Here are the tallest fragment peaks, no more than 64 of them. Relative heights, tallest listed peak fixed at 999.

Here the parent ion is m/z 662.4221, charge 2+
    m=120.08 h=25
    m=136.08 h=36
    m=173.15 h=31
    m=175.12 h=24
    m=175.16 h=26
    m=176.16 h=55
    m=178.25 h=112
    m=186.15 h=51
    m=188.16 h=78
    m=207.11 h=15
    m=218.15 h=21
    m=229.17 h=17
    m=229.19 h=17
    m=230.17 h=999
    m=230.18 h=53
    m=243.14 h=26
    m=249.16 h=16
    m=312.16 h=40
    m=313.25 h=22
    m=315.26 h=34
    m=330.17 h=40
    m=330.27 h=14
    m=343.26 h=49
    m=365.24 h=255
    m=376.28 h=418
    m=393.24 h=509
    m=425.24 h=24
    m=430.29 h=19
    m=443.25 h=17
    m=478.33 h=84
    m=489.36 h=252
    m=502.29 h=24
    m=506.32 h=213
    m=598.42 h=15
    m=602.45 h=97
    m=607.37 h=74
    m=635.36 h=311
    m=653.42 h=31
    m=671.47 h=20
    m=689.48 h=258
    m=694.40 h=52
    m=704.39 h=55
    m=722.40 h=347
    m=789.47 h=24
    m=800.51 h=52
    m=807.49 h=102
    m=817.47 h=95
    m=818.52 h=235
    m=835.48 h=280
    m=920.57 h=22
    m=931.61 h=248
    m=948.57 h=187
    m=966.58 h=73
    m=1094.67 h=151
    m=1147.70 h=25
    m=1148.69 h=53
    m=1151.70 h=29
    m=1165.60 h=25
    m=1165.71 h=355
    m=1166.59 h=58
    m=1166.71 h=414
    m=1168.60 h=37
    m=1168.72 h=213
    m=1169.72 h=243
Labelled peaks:
376.28 y1 +K[TMT6plex]
489.36 y2 +L
602.45 y3 +L
689.48 y4 +S
818.52 y5 +E
931.61 y6 +I
393.24 b1 +[TMT6plex]-Y
506.32 b2 +I
635.36 b3 +E
722.40 b4 +S
835.48 b5 +L
948.57 b6 +L
671.47 y4-H2O
800.51 y5-H2O
704.39 b4-H2O
817.47 b5-H2O
365.24 a1
478.33 a2
607.37 a3
694.40 a4
807.49 a5
920.57 a6
653.42 precursor-H2O++
243.14 internal IE
312.16 internal IES-H2O
330.17 internal IES
443.25 internal IESL
136.08 immonium Y
230.17 cleaved tag
Best candidate: [TMT6plex]-YIESLLK[TMT6plex]
Posterior probability: 99%
Could also be: none
Formula: C57[13C]8H108N10[15N]2O16
Share of listed intensity explained: 69%
Cleavages seen: 6 of 6
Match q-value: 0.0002
Protein: Helix-turn-helix domain protein (Dhaf_4801, B8FZ44)
Residues: 112-118
Organism: Desulfitobacterium hafniense

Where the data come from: The biological material was derived from Desulfitobacterium hafniense DCB-2. The sample: strain: DCB-2; material: cells; extract: OFF-Gel peptide fraction; fraction: 07. Digestion of the proteins employed trypsin. Precursors were fragmented using HCD; instrument: Orbitrap Fusion Lumos.